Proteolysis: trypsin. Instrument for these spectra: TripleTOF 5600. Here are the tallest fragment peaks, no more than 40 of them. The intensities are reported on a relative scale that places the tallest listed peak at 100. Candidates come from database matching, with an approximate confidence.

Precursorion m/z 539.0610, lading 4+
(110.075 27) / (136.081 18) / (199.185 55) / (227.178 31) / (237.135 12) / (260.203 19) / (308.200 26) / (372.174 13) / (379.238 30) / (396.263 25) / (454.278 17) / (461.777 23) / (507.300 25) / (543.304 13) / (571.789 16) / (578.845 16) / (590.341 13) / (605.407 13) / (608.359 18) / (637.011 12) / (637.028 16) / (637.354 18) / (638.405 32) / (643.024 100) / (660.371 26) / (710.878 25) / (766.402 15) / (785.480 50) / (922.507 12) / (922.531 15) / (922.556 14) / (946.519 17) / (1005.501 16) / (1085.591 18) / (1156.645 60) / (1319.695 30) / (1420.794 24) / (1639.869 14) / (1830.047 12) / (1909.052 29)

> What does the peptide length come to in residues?
19 amino acid residues.

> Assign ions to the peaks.
110.075 [imm(H)], 199.185 [a2], 227.178 [b2], 260.203 [y2], 308.200 [int LPP], 379.238 [int PPLA], 454.278 [y4], 461.777 [y8++], 507.300 [int PPLAQ], 543.304 [y9++], 605.407 [b6], 638.405 [y6], 643.024 [y17+++], 710.878 [y12++], 766.402 [y13-NH3++], 785.480 [y7], 922.531 [y8], 1085.591 [y9], 1156.645 [y10], 1319.695 [y11], 1909.052 [y17-H2O]

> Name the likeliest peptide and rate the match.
{"LLPPLAQTYAYHFALGHLK": "99%"}

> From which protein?
Acyl-coenzyme A oxidase (CHLRE_16g687350v5, A0A2K3CUM5), residues 347 to 365.

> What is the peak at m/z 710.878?
m/z 710.878 is identified as y12++, representing the last 12 residues (TYAYHFALGHLK), charge 2+.

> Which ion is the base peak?
The annotation at m/z 643.024 is y17+++, which stands for the last 17 residues (PPLAQTYAYHFALGHLK), charge 3+.